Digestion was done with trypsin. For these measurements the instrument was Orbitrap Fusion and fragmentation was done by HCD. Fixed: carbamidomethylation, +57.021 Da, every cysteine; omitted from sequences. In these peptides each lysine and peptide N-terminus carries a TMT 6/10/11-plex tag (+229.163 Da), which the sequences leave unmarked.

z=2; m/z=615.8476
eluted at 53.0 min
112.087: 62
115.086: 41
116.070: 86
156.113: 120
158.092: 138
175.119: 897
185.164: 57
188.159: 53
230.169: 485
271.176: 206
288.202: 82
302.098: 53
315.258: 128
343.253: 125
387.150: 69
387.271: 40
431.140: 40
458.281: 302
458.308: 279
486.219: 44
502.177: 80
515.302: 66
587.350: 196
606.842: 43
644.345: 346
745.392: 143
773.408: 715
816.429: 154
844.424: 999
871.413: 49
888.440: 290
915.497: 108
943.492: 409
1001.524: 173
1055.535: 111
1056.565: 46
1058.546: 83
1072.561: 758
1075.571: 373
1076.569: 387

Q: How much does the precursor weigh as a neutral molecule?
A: It comes to 1229.681 Da, via (m/z − 1.00728) × 2.

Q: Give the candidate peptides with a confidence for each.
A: LDGEEAVIR (prob. 99%)

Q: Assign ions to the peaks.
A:
175.119,y1
288.202,y2
387.271,y3
458.308,y4
587.350,y5
773.408,y7
888.440,y8
343.253,b1
458.281,b2
515.302,b3
644.345,b4
844.424,b6
943.492,b7
158.092,y1-NH3
271.176,y2-NH3
871.413,y8-NH3
315.258,a1
816.429,a6
915.497,a7
606.842,prec-H2O²⁺
302.098,int(DGE)
387.150,int(GEEA)
431.140,int(DGEE)
112.087,Imm-R-NH3
230.169,cleaved tag

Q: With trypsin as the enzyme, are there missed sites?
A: No missed cleavages.

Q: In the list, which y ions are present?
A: y1, y2, y3, y4, y5, y7 and y8.

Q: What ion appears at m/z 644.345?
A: The m/z 644.345 peak is b4, meaning the first 4 residues (LDGE), charge 1+.

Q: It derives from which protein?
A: Terribly reduced optic lobes, isoform BD (trol, A0ACD4DAU3), residues 4366 to 4374; it is shared, with other genes numbering 1.